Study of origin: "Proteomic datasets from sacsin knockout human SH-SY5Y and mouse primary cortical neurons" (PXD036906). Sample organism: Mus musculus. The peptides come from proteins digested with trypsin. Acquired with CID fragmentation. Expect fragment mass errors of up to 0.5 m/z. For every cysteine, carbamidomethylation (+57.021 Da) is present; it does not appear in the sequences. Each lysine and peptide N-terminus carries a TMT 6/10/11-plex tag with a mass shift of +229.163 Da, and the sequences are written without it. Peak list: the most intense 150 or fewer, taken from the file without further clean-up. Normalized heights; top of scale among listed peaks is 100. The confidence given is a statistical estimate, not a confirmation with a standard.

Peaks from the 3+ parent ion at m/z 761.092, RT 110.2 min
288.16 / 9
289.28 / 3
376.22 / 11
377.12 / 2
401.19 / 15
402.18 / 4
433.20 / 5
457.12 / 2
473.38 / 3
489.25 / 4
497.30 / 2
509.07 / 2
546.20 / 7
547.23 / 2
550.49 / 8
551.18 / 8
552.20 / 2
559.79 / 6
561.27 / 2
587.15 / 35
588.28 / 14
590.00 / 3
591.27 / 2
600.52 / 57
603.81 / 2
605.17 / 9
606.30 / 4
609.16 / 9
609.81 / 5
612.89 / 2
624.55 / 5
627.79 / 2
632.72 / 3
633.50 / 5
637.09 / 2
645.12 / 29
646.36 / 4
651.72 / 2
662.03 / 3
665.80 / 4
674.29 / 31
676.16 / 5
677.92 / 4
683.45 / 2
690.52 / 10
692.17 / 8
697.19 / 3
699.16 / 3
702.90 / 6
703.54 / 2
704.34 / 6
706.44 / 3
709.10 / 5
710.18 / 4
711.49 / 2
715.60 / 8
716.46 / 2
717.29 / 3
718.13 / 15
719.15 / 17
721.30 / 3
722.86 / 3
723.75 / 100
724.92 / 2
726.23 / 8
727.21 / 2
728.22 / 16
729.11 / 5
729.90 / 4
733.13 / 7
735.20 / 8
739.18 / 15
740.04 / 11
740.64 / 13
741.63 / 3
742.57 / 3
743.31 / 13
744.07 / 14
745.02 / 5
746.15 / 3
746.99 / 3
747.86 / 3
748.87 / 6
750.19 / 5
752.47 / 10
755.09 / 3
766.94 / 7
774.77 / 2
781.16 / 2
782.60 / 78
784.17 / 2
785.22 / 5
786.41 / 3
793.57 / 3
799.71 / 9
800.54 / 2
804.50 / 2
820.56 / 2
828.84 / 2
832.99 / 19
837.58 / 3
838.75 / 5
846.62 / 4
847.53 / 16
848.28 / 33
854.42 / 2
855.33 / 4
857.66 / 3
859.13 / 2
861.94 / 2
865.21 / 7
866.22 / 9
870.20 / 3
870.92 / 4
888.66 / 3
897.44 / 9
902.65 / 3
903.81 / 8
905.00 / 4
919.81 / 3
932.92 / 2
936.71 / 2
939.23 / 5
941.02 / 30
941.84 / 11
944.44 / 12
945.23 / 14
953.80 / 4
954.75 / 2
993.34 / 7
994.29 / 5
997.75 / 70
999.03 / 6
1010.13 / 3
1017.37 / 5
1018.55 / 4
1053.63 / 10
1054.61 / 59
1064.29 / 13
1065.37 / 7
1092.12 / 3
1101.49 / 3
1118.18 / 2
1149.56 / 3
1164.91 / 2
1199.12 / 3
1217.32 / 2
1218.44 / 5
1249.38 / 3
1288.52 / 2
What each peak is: y2 +IR 288.16; y3 +I 401.19; y4 +W 587.15; y5 +M 718.13; y6 +F 865.21; y7 +Q 993.34; y8 +A 1064.29; y16²⁺ 945.23; b3 +YLV 605.17; b7 1017.37; b9²⁺ +TV 609.16; b10 +A 1288.52; b10²⁺ 645.12; b12²⁺ +QF 782.60; b14²⁺ +MW 941.02; b15²⁺ +I 997.75; b9-H2O²⁺ 600.52; a4 674.29; b13²⁺ or y6-NH3 848.28; y3 13C 402.18; y4 13C 588.28; b3 13C 606.30; y7 13C 994.29; b7 13C 1018.55; y8 13C 1065.37
Ranking:
* YLVPSDITVAQFMWIIR | fairly high, 90%
Share of listed intensity explained: 40% | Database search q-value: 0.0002 | Source protein: Gamma-aminobutyric acid receptor-associated protein-like 2 (Gabarapl2, P60521) | Neutral mass: 2280.254 Da | Order not shown by the fragments: L2-V3, P4-I7, T8-V9, I16-R17